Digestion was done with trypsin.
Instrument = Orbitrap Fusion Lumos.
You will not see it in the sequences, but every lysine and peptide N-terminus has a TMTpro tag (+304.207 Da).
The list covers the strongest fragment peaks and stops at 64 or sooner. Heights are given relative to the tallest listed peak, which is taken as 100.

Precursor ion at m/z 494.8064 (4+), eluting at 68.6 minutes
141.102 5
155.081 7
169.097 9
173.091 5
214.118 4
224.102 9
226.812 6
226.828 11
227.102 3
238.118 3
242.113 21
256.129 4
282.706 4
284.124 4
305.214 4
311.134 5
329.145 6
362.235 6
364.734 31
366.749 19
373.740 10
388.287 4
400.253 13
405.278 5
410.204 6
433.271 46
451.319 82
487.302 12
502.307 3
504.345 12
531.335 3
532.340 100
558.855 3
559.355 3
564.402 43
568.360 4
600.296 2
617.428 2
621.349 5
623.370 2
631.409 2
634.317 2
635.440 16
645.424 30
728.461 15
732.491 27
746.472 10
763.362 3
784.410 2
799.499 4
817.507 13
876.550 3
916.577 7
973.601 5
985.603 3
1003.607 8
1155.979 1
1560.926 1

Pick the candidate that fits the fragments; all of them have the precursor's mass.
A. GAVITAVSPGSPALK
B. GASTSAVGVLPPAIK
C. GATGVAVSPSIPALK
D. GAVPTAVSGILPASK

Option: A; peptide: GAVITAVSPGSPALK. Totals of matched b and y ions: 17 for A, 9 for B, 9 for C and 4 for D.

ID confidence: confident
Identified fragments:
451.319,y1
564.402,y2
282.706,y2(2+)
635.440,y3
732.491,y4
366.749,y4(2+)
876.550,y6
973.601,y7
487.302,y7(2+)
362.235,b1
433.271,b2
532.340,b3
645.424,b4
746.472,b5
817.507,b6
916.577,b7
1003.607,b8
617.428,y3-H2O
728.461,b5-H2O
799.499,b6-H2O
985.603,b8-H2O
405.278,a2
504.345,a3
141.102,internal-PA-CO
155.081,internal-PG
169.097,internal-PA
173.091,internal-TA
224.102,internal-SPG-H2O
238.118,internal-SPA-H2O
242.113,internal-SPG
256.129,internal-SPA
329.145,internal-SPGS
410.204,internal-PGSPA
305.214,whole tag